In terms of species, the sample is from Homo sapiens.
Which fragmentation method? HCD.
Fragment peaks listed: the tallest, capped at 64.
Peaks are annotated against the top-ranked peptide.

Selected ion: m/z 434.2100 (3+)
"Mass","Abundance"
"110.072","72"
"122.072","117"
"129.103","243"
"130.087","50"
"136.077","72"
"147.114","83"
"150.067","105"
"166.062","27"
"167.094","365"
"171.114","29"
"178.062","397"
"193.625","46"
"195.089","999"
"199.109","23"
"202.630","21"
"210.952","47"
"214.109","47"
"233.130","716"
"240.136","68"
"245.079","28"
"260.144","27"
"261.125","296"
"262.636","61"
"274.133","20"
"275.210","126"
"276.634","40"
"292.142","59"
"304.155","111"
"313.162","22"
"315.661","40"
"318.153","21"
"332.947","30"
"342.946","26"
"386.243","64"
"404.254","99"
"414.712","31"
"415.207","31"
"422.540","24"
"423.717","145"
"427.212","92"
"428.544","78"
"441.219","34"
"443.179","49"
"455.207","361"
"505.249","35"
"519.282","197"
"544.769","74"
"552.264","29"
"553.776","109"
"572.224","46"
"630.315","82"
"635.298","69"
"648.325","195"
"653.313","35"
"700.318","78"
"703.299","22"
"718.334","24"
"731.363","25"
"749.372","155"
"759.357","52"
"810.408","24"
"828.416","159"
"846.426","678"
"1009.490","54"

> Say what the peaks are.
imm. H at 110.07, y1-H2O at 129.10, y1-NH3 at 130.09, imm. Y at 136.08, y1 at 147.11, a2 at 167.09, int(PT-CO) at 171.11, y3-H2O^2+ at 193.63, b2 at 195.09, int(PT) at 199.11, y3^2+ at 202.63, int(PY-CO) at 233.13, int(ED) at 245.08, y4^2+ at 260.14, int(PY) at 261.13, b3-H2O at 274.13, y2 at 275.21, b5^2+ at 276.63, b3 at 292.14, y5-H2O^2+ at 315.66, b6-H2O^2+ at 318.15, y3-H2O at 386.24, y3 at 404.25, y7-H2O^2+ at 414.71, y7-NH3^2+ at 415.21, y7^2+ at 423.72, a4 at 427.21, int(PTED) at 443.18, b4 at 455.21, y8^2+ at 505.25, y4 at 519.28, y9-H2O^2+ at 544.77, b5 at 552.26, y9^2+ at 553.78, int(PTEDE) at 572.22, y5-H2O at 630.32, b6-H2O at 635.30, y5 at 648.33, b6 at 653.31, int(PTEDEK) at 700.32, int(PYPTED) at 703.30, y6-H2O at 731.36, y6 at 749.37, y7-H2O at 828.42, y7 at 846.43, y8 at 1009.49

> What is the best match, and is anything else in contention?
GHPYPTEDEKK
Estimated confidence: 99%

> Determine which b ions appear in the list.
b2, b3, b4, b5 and b6.

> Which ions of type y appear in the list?
y1, y2, y3, y4, y5, y6, y7, y8 and y9.